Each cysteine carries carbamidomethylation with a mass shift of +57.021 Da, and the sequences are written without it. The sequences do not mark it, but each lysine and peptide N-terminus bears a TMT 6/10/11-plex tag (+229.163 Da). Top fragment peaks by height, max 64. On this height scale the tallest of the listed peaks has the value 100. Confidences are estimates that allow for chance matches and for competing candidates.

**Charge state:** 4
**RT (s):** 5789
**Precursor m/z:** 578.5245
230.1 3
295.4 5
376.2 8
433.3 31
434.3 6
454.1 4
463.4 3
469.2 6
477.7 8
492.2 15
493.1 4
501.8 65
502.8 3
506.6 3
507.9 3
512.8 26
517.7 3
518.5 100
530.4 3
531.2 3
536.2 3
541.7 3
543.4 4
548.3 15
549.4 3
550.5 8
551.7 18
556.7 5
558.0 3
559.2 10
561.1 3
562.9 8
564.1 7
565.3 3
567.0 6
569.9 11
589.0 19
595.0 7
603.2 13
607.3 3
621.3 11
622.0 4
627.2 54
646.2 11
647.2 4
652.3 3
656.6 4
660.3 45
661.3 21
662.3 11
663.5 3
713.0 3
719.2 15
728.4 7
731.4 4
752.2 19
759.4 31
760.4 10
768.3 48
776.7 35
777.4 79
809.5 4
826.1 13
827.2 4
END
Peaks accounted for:
376.2: y1+ +K
433.3: y2+ +G
548.3: y3+ +D
662.3: y4+ +N
809.5: y5+ +F
603.2: y8++ +GWD[Cation:Ca]
728.4: y10++ +YS
776.7: y11++ +P
492.2: b2+ +DF
660.3: b4+ +PA
759.4: b5+ +V
752.2: b11++
434.3: y2+ 13C
493.1: b2+ 13C
549.4: y3+ 13C
661.3: b4+ 13C
663.5: y4+ 13C
760.4: b5+ 13C
Top candidate: DFPAVPYSGWDFNDGK, carrying a calcium ion in place of two protons (+37.947 Da) at an undetermined site
Chance of being right: 90%
Lower-ranked matches: none
Observed mass: 2310.069 Da

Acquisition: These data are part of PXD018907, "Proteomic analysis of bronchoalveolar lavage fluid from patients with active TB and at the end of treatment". The sample originates from Homo sapiens. Exploratory study of the host proteome in bronchoalveolar lavage fluid supernatant from tuberculosis patients, comparing active pretreatment TB cases with clinically cured patients at the end of standard 6-month therapy (one of whom later relapsed). All ten patient samples were multiplexed in a single TMT 10-plex set and fractionated into 10 fractions before LC-MS. Experimental condition: material: bronchoalveolar lavage fluid supernatant; mixed groups: active TB pretreatment and end of treatment in one TMT set; extract: albumin and IgG depleted, C18 StageTip fractionated peptides; fraction: fraction 7. Peptides were generated by digestion with trypsin. Instrument: Orbitrap Fusion Lumos (fragmentation by CID). Fragment tolerance: 0.5 m/z.